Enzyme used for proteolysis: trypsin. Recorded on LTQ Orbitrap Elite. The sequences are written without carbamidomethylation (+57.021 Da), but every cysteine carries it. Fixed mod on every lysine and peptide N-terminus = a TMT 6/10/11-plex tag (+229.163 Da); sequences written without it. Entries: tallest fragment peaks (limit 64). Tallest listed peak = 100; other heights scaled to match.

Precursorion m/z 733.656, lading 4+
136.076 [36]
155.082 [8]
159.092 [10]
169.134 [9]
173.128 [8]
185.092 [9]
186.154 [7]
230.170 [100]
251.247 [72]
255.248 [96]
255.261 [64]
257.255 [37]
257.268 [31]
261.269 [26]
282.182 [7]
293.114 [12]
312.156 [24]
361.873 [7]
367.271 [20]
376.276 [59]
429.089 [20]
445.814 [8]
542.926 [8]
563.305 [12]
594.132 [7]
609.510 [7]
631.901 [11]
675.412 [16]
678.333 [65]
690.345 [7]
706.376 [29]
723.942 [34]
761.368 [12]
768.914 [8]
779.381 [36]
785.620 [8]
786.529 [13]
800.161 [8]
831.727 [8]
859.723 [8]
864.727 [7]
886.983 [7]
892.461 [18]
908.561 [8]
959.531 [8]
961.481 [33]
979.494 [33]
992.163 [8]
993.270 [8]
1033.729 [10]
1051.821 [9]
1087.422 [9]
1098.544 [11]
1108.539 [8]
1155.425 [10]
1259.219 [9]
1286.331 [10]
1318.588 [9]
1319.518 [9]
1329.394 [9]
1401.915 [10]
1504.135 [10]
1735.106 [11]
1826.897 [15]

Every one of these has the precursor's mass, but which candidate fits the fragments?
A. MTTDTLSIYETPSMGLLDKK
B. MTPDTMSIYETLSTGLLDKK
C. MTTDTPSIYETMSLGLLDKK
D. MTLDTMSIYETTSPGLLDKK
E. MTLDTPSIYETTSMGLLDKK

MTTDTLSIYETPSMGLLDKK (A). The b and y ion matches total 10 for A, 2 for B, 5 for C, 2 for D and 4 for E.

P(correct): 99%
Annotation: 136.076 Y immonium, 230.170 tag ion, 367.271 y2++, 376.276 y1, 563.305 b3, 631.901 y7++, 675.412 y8++, 678.333 b4, 723.942 y9++, 761.368 b5-H2O, 779.381 b5, 892.461 b6, 961.481 b7-H2O, 979.494 b7